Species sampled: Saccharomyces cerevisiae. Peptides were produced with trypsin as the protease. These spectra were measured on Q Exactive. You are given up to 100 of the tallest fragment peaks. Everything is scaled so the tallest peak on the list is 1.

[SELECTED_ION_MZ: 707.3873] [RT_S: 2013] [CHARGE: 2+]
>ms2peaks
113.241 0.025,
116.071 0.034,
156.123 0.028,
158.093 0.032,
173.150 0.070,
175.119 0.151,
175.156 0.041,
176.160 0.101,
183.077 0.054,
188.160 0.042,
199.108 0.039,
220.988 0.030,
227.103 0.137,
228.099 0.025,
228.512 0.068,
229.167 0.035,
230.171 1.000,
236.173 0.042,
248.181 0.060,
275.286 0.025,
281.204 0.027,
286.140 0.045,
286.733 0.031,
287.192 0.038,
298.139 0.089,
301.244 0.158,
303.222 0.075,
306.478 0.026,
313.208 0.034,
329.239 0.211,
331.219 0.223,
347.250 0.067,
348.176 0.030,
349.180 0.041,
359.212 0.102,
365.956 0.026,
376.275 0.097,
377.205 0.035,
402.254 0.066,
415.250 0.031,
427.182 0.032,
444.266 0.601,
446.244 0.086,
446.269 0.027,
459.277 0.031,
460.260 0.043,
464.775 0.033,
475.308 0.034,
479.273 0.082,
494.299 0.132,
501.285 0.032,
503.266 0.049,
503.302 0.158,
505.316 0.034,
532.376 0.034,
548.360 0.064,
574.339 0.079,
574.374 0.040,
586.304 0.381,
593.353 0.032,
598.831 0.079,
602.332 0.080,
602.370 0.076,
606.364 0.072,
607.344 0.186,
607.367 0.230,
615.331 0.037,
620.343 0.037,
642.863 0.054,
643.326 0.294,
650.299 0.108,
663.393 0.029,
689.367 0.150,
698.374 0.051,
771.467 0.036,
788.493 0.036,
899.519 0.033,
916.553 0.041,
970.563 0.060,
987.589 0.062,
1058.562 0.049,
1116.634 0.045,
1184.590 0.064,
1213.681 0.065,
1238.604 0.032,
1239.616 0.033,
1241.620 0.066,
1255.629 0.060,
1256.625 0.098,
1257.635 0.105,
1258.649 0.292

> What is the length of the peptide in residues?
Number of residues: 10.

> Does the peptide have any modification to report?
Yes, it is modified: acetylation on the N-terminus and a TMT 6/10/11-plex tag on K9.

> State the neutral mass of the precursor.
Neutral mass: 1412.760 Da; formula: (m/z − 1.00728) × 2.

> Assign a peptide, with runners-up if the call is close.
[Acetyl]-SAPEAQQQK[TMT6plex]R, 99%

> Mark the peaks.
158.093 y1-NH3; 175.119 y1; 183.077 b2-H2O; 230.171 tag ion; 298.139 b3; 427.182 b4; 494.299 y6^2; 532.376 y2; 598.831 y8-NH3^2; 607.344 y8^2; 642.863 y9^2; 698.374 precursor-H2O^2; 771.467 y4-NH3; 788.493 y4; 899.519 y5-NH3; 916.553 y5; 970.563 y6-NH3; 987.589 y6; 1116.634 y7; 1213.681 y8

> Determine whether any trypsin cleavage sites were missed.
The count is 1, after K9.

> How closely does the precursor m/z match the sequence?
Expected m/z 707.3860; deviation +1.8 ppm.

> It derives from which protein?
Small ribosomal subunit protein uS5 (RPS2, P25443), residues 2 to 11.

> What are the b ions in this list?
b3 and b4.